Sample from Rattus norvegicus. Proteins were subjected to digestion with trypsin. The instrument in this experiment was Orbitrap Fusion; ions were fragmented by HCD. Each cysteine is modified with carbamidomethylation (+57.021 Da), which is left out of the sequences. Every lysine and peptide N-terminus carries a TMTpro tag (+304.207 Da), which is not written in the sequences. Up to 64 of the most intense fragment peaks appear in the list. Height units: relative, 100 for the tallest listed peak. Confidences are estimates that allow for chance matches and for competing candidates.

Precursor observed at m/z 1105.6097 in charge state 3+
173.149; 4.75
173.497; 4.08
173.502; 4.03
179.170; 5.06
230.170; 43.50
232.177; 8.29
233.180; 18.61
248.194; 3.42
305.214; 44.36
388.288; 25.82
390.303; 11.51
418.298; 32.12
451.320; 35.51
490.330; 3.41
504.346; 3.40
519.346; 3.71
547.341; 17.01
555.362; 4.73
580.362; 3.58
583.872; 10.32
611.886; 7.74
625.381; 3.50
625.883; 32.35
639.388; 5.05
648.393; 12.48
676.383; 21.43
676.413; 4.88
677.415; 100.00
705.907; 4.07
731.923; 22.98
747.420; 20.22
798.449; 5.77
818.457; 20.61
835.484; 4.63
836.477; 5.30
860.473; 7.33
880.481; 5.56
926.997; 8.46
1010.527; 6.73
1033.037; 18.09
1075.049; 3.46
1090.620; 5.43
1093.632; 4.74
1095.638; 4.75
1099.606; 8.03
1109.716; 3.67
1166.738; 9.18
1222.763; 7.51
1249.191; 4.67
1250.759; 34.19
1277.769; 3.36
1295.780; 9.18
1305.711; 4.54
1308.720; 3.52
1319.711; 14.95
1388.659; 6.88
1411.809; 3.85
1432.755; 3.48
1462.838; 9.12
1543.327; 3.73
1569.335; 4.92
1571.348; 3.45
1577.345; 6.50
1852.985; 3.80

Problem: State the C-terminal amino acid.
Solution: K, lysine.

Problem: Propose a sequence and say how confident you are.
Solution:
1. LEEAAKPDEQGQDEGKPEK | 99%

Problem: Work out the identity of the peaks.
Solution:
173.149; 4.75 [?]
173.497; 4.08 [?]
173.502; 4.03 [?]
179.170; 5.06 [?]
230.170; 43.50 [?]
232.177; 8.29 [?]
233.180; 18.61 [?]
248.194; 3.42 [?]
305.214; 44.36 [tag ion]
388.288; 25.82 [?]
390.303; 11.51 [a1]
418.298; 32.12 [b1]
451.320; 35.51 [y1]
490.330; 3.41 [int GK]
504.346; 3.40 [int AK]
519.346; 3.71 [a2]
547.341; 17.01 [b2]
555.362; 4.73 [y4²⁺]
580.362; 3.58 [y2]
583.872; 10.32 [y5²⁺]
611.886; 7.74 [?]
625.381; 3.50 [?]
625.883; 32.35 [b6²⁺]
639.388; 5.05 [y6-H2O²⁺]
648.393; 12.48 [y6²⁺]
676.383; 21.43 [b3]
676.413; 4.88 [?]
677.415; 100.00 [y3]
705.907; 4.07 [y7²⁺]
731.923; 22.98 [b8²⁺]
747.420; 20.22 [b4]
798.449; 5.77 [y9²⁺]
818.457; 20.61 [b5]
835.484; 4.63 [?]
836.477; 5.30 [?]
860.473; 7.33 [b10²⁺]
880.481; 5.56 [y16³⁺]
926.997; 8.46 [y11²⁺]
1010.527; 6.73 [b13²⁺]
1033.037; 18.09 [y13²⁺]
1075.049; 3.46 [b14²⁺]
1090.620; 5.43 [?]
1093.632; 4.74 [?]
1095.638; 4.75 [?]
1099.606; 8.03 [precursor-H2O³⁺]
1109.716; 3.67 [y4]
1166.738; 9.18 [y5]
1222.763; 7.51 [a6]
1249.191; 4.67 [y14²⁺]
1250.759; 34.19 [b6]
1277.769; 3.36 [y6-H2O]
1295.780; 9.18 [y6]
1305.711; 4.54 [?]
1308.720; 3.52 [?]
1319.711; 14.95 [b16²⁺]
1388.659; 6.88 [?]
1411.809; 3.85 [?]
1432.755; 3.48 [b18²⁺]
1462.838; 9.12 [b8]
1543.327; 3.73 [?]
1569.335; 4.92 [?]
1571.348; 3.45 [?]
1577.345; 6.50 [?]
1852.985; 3.80 [y11]